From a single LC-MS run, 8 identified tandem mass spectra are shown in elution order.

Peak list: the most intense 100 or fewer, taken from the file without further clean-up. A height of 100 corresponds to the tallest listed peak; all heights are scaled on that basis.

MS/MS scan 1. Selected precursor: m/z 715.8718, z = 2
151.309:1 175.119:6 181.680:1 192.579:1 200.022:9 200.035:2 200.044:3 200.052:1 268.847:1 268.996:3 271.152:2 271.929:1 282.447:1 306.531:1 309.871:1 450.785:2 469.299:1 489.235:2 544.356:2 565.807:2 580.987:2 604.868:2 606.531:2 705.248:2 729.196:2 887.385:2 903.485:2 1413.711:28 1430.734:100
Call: NRQETEEIQKR [highly likely]
PTMs: none
Calculated mass: 1429.7274 Da
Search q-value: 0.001
Neutral mass: 1429.729 Da
Fragment matches: {"175.12": "y1", "544.36": "y4", "903.49": "y7", "271.15": "b2", "887.39": "b7", "1430.73": "precursor"}

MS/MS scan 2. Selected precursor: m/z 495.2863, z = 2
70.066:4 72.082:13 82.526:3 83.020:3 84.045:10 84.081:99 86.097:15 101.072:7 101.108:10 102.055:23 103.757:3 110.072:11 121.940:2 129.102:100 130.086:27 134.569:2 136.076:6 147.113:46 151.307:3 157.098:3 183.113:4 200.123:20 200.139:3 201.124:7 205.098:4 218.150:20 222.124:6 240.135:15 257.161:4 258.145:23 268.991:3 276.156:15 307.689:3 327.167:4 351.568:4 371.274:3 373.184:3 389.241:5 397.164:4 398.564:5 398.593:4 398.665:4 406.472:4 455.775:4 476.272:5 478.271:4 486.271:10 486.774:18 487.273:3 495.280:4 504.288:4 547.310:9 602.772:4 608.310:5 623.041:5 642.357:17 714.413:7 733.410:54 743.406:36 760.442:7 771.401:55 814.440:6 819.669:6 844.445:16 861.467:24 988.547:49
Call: KQSVASIEK [almost certain]
PTMs: none
Calculated mass: 988.5553 Da
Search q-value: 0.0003
Neutral mass: 988.558 Da
Fragment matches: {"147.11": "y1", "276.16": "y2", "389.24": "y3", "476.27": "y4", "547.31": "y5", "733.41": "y7", "861.47": "y8", "257.16": "b2", "714.41": "b7", "129.10": "y1-H2O", "130.09": "y1-NH3", "258.15": "y2-H2O", "844.45": "y8-NH3", "240.14": "b2-NH3", "327.17": "b3-NH3", "101.11": "a1", "486.77": "precursor-NH3++", "72.08": "immonium V", "84.05": "immonium E-H2O", "84.08": "immonium K-NH3", "86.10": "immonium L/I", "101.07": "immonium Q", "102.06": "immonium E", "487.27": "precursor-NH3++ M+1"}

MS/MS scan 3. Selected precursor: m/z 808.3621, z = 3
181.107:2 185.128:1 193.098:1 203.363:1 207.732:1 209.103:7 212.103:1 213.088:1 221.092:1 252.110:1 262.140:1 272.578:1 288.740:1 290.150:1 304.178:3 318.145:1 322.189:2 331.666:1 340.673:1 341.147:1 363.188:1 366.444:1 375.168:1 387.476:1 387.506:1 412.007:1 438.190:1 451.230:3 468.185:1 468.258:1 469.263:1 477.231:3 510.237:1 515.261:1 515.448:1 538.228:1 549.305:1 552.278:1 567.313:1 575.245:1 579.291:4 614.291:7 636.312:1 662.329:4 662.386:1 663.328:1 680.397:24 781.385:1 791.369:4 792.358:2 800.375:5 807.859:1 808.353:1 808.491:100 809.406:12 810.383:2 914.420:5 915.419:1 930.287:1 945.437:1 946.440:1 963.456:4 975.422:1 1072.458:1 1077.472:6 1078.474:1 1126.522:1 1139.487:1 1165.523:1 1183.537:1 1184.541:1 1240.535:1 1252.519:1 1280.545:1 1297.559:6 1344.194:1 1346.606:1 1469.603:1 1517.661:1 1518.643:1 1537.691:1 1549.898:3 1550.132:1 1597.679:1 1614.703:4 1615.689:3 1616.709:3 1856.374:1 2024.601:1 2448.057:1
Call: HALEQTEPGYGYYNWHNTDK [almost certain]
PTMs: none
Calculated mass: 2422.0614 Da
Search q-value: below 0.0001
Neutral mass: 2422.064 Da
Fragment matches: {"262.14": "y2", "363.19": "y3", "477.23": "y4", "614.29": "y5", "800.38": "y6", "914.42": "y7", "1077.47": "y8", "1240.54": "y9", "1297.56": "y10", "1517.66": "y12", "1614.70": "y13", "209.10": "b2", "322.19": "b3", "451.23": "b4", "579.29": "b5", "290.15": "b5++", "340.67": "b6++", "963.46": "b9", "1126.52": "b10", "1183.54": "b11", "1346.61": "b12", "1280.55": "y10-NH3", "1597.68": "y13-NH3", "304.18": "b3-H2O", "662.33": "b6-H2O", "331.67": "b6-H2O++", "791.37": "b7-H2O", "792.36": "b7-NH3", "945.44": "b9-H2O", "1165.52": "b11-H2O", "1072.46": "b18-H2O++", "181.11": "a2", "185.13": "int. AL", "193.10": "int. GY-CO", "221.09": "int. GY", "252.11": "int. HN", "318.15": "int. PGY", "375.17": "int. PGYG", "438.19": "int. NWH", "468.19": "int. HNTD", "538.23": "int. PGYGY", "663.33": "b6-H2O M+1", "915.42": "y7 M+1", "946.44": "b9-H2O M+1", "1078.47": "y8 M+1", "1184.54": "b11 M+1"}

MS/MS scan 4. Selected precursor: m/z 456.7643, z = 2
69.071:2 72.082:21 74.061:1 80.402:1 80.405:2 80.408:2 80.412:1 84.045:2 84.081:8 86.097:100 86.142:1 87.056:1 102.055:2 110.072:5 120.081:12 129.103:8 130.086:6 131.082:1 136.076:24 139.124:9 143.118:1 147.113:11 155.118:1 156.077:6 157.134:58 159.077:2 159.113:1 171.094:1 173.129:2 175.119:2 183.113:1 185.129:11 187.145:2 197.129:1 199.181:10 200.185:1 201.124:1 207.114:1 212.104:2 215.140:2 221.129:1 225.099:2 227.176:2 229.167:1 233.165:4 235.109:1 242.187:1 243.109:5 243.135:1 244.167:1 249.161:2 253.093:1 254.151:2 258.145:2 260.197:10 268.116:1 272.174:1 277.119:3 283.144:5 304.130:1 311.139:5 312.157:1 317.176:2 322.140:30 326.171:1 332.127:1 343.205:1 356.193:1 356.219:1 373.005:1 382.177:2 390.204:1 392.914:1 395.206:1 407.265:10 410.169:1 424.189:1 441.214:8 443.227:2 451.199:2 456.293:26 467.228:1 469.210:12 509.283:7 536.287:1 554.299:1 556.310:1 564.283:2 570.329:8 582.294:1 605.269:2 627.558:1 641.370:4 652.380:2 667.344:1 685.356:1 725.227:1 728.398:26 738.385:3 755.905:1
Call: ALSAYFIK [almost certain]
PTMs: none
Calculated mass: 911.5117 Da
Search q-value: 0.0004
Neutral mass: 911.514 Da
Fragment matches: {"147.11": "y1", "260.20": "y2", "407.27": "y3", "570.33": "y4", "641.37": "y5", "728.40": "y6", "185.13": "b2", "129.10": "y1-H2O", "130.09": "y1-NH3", "242.19": "y2-H2O", "356.19": "y6-NH3++", "254.15": "b3-H2O", "157.13": "a2", "244.17": "a3", "131.08": "int. SA-CO", "159.08": "int. SA", "173.13": "int. LS-CO", "183.11": "int. LS-H2O", "201.12": "int. LS", "207.11": "int. AY-CO", "235.11": "int. AY", "283.14": "int. YF-CO", "304.13": "int. SAY-H2O", "311.14": "int. YF", "322.14": "int. SAY", "382.18": "int. AYF", "469.21": "int. SAYF", "84.08": "immonium K-NH3", "86.10": "immonium L/I", "120.08": "immonium F", "136.08": "immonium Y"}
Probably co-isolated: IIELSLSH, 2+, precursor 456.26. Ions: y1 156.08, b2 227.18, y2 243.11, b3 356.22, y4 443.23, y5 556.31, y6 685.36

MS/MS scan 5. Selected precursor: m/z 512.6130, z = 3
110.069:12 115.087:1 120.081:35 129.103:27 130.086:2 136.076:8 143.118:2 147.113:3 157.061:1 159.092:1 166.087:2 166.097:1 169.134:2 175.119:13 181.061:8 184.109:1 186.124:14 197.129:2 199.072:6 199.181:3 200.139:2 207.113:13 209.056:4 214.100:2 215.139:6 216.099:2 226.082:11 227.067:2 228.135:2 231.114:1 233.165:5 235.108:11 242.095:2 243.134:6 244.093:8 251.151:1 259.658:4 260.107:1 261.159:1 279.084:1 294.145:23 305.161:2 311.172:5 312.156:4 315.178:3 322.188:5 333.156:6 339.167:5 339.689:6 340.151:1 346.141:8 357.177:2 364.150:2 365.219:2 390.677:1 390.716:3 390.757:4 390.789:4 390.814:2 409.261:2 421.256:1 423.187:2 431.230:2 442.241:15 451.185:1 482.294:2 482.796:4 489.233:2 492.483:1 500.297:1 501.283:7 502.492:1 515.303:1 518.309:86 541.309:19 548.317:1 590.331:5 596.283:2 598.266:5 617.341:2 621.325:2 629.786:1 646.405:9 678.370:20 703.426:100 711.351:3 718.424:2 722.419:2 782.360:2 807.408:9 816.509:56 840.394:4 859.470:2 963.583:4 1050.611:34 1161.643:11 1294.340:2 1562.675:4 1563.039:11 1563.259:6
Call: ENLESFLGKPVFR [almost certain]
PTMs: none
Calculated mass: 1534.8144 Da
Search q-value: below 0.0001
Neutral mass: 1534.817 Da
Fragment matches: {"175.12": "y1", "322.19": "y2", "421.26": "y3", "518.31": "y4", "259.66": "y4++", "646.41": "y5", "703.43": "y6", "816.51": "y7", "963.58": "y8", "482.29": "y8++", "1050.61": "y9", "590.33": "y10++", "244.09": "b2", "357.18": "b3", "305.16": "y2-NH3", "500.30": "y4-H2O", "501.28": "y4-NH3", "1161.64": "y10-H2O", "226.08": "b2-H2O", "227.07": "b2-NH3", "339.17": "b3-H2O", "340.15": "b3-NH3", "216.10": "a2", "169.13": "int. PV-CO", "186.12": "int. GK", "197.13": "int. PV", "200.14": "int. NL-CO", "207.11": "int. SF-CO", "215.14": "int. LE-CO", "228.14": "int. NL", "233.17": "int. FL-CO", "235.11": "int. SF", "243.13": "int. LE", "261.16": "int. FL", "346.14": "int. ESF-H2O", "364.15": "int. ESF", "120.08": "immonium F"}

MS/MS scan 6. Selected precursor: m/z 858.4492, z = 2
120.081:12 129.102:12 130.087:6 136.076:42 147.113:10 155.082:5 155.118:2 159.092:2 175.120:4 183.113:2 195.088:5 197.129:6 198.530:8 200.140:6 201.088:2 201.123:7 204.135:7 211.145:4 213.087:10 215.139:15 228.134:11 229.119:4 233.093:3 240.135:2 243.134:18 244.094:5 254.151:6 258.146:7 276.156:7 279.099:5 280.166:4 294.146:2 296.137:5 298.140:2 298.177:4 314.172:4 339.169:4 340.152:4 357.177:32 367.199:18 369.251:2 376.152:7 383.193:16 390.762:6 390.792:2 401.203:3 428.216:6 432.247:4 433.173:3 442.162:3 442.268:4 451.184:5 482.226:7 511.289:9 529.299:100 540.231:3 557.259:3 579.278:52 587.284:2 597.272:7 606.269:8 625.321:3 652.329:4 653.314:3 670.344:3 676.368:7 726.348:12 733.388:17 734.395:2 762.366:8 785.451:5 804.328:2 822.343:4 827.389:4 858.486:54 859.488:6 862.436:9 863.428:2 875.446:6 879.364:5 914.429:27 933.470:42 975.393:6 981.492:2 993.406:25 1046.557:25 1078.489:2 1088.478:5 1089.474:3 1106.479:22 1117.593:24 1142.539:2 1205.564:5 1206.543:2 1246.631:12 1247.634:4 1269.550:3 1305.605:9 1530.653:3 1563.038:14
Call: LENLEAIAEGFPGVEK [almost certain]
PTMs: none
Calculated mass: 1714.8778 Da
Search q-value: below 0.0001
Neutral mass: 1714.884 Da
Fragment matches: {"147.11": "y1", "276.16": "y2", "432.25": "y4", "529.30": "y5", "676.37": "y6", "733.39": "y7", "862.44": "y8", "933.47": "y9", "1046.56": "y10", "1117.59": "y11", "1246.63": "y12", "243.13": "b2", "357.18": "b3", "670.34": "b6", "129.10": "y1-H2O", "130.09": "y1-NH3", "258.15": "y2-H2O", "511.29": "y5-H2O", "339.17": "b3-H2O", "340.15": "b3-NH3", "652.33": "b6-H2O", "653.31": "b6-NH3", "215.14": "a2", "155.08": "int. PG", "200.14": "int. NL-CO", "201.09": "int. EA", "201.12": "int. VE-CO", "228.13": "int. NL", "229.12": "int. VE", "244.09": "int. EN", "254.15": "int. PGV", "314.17": "int. LEA", "383.19": "int. PGVE", "428.22": "int. NLEA", "120.08": "immonium F", "734.40": "y7 M+1", "1247.63": "y12 M+1"}
Probably co-isolated: GHTYFSEGNLYYDISTFPDYGK, 3+, precursor 858.72. Ions: b2 195.09, y2 204.14, b3 296.14, y3 367.20, y4 482.23, y5 579.28, b5 606.27, y6 726.35, b7 822.34, b8 879.36, y8 914.43, b9 993.41, y10 1142.54, b11 1269.55, y11 1305.61

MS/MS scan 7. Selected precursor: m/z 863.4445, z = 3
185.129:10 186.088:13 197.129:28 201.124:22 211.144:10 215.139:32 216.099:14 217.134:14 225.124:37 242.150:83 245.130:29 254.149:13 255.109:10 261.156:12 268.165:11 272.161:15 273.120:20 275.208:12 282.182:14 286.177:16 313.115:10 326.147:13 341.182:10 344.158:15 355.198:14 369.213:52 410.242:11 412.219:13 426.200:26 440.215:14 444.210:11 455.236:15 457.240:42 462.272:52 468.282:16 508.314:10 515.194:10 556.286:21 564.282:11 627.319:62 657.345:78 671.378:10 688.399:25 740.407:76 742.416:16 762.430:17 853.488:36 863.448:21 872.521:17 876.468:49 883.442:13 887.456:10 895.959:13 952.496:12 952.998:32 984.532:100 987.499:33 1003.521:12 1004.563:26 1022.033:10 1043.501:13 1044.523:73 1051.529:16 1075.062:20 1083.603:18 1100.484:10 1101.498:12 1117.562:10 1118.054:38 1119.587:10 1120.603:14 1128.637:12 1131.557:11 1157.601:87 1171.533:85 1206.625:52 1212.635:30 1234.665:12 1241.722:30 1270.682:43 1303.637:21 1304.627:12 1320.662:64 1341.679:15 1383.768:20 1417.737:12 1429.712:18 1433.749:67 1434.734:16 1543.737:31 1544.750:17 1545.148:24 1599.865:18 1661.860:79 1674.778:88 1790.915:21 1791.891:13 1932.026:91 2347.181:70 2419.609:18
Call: LQLDNTIEDILNSDKNFQAQIR [highly likely]
PTMs: none
Calculated mass: 2587.3242 Da
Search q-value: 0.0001
Neutral mass: 2587.312 Da
Fragment matches: {"762.43": "y6", "876.47": "y7", "1004.56": "y8", "1119.59": "y9", "1206.63": "y10", "1320.66": "y11", "1433.75": "y12", "1661.86": "y14", "1790.92": "y15", "895.96": "y15++", "952.50": "y16++", "1117.56": "y19++", "2347.18": "y20", "242.15": "b2", "987.50": "b17++", "1051.53": "b18++", "1303.64": "y11-NH3", "887.46": "y15-NH3++", "225.12": "b2-NH3", "863.45": "precursor+++", "444.21": "int. LDNT"}
Probably co-isolated: TALTVGVGTIMDSEEVMILATGHNK, 3+, precursor 863.11. Ions: y2 261.16, b3 286.18, y4 455.24, y5 556.29, y6 627.32, y7 740.41, y8 853.49, y9 984.53, y10 1083.60, y11 1212.64, y12 1341.68, y14 1543.74, y15 1674.78

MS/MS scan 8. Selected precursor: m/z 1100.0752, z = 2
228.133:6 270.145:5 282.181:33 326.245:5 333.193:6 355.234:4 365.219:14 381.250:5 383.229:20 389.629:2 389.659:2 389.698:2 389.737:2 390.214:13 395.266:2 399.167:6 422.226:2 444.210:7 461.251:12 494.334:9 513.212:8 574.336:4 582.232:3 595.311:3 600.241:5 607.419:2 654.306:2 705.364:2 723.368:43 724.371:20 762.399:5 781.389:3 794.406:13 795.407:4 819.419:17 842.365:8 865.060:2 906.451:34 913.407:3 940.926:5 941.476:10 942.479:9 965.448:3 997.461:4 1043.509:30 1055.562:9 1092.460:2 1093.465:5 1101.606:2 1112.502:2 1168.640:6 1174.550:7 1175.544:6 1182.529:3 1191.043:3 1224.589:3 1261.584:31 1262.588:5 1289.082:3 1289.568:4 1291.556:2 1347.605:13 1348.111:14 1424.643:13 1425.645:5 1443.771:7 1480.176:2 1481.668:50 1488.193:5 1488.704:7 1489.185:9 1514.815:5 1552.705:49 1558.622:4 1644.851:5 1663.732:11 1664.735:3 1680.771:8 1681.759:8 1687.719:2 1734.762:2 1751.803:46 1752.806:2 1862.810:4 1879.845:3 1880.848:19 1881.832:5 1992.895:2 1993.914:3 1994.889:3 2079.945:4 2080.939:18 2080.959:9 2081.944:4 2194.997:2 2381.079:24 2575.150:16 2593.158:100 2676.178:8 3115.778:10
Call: NLTDIEAFQLIFAPGFSTSK [highly likely]
PTMs: none
Calculated mass: 2198.1259 Da
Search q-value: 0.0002
Neutral mass: 2198.136 Da
Fragment matches: {"422.23": "y4", "723.37": "y7", "794.41": "y8", "941.48": "y9", "228.13": "b2", "444.21": "b4", "705.36": "y7-H2O", "724.37": "y7 M+1", "795.41": "y8 M+1", "942.48": "y9 M+1"}
Probably co-isolated: VLIPAITPDWNSLEAQAGYSMHSGGMLAGWK, 3+, precursor 1100.88. Ions: b3 326.25, y2 333.19, y3 390.21, y4 461.25, b5 494.33, y5 574.34, b6 607.42, y7 762.40, y8 819.42, y9 906.45, y10 1043.51, y11 1174.55, y12 1261.58, y13 1424.64, y14 1481.67, y15 1552.71, y16 1680.77, y17 1751.80, y18 1880.85, y20 2080.96, y21 2195.00, y22 2381.08, y24 2593.16

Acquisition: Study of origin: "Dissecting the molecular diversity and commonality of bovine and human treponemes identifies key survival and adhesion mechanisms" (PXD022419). Cell pellets lysed in SDS/DTT with heating and sonication, FASP digestion with trypsin, desalted; nanoLC on a 50 cm C18 column with a 90 min gradient; Q Exactive data-dependent top-10 HCD. Recorded for this sample: organism: Treponema phagedenis; material: cell pellet. The protein sample was treated with trypsin for digestion. Instrument: Q Exactive.